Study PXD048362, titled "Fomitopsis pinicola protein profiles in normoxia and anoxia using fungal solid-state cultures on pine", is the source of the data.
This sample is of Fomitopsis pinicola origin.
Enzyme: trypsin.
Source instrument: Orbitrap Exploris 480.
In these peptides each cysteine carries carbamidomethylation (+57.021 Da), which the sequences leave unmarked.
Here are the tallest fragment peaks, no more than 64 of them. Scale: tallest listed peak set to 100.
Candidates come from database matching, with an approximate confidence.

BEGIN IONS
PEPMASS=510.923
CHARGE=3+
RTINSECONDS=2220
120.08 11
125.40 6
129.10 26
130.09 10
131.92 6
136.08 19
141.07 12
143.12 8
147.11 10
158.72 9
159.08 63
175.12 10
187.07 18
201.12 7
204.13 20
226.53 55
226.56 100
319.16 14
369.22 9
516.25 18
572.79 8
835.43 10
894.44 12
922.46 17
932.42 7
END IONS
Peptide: DASLIHNQGYIDGK (confidence 0.99)
Elemental formula: C66H103N19O23
Intensity explained: 45%
Bonds covered: 7 of 13
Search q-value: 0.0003
From protein: Succinate-semialdehyde dehydrogenase (FOMPIDRAFT_1024502, S8FKC8)
Observed mass: 1529.747 Da
Stretches of unproven order: D1-A2, S3-L4, N7-I11
Fragment matches: a2 159.08; y1-18 129.10; y2 204.13; imm Y 136.08; b2 187.07; y9^2 516.25; y3 319.16; y8 894.44; y1-17 130.09; y1 147.11; y10^2 572.79